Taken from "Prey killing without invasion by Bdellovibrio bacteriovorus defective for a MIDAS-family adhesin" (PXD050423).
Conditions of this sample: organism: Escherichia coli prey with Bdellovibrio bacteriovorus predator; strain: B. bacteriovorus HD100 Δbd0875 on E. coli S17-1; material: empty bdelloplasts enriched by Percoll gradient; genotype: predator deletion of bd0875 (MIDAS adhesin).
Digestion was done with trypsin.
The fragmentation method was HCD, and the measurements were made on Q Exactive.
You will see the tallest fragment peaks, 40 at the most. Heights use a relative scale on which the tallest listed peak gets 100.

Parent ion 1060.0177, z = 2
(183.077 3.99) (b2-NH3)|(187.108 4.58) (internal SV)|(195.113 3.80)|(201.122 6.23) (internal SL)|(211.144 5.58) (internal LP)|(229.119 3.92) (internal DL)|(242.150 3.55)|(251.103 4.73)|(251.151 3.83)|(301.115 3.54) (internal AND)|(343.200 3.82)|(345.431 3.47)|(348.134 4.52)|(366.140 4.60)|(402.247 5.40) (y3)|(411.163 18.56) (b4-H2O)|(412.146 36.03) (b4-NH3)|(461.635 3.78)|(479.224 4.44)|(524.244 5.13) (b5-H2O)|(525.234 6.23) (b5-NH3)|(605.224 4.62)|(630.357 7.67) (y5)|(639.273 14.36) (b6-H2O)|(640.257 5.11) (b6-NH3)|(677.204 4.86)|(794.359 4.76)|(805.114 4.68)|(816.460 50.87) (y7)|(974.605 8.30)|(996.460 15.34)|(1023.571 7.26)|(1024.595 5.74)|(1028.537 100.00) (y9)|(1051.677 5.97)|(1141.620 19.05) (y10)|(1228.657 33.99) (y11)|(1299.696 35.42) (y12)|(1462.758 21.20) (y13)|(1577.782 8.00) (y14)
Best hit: QANDLDYASLPDSVVEQVR (0.99)
PTMs: none; Chemical formula: C90H143N25O34; Monoisotopic mass: 2118.0229 Da; Error: -1.0 ppm; Intensity explained: 79%; Cleavages seen: 9 of 18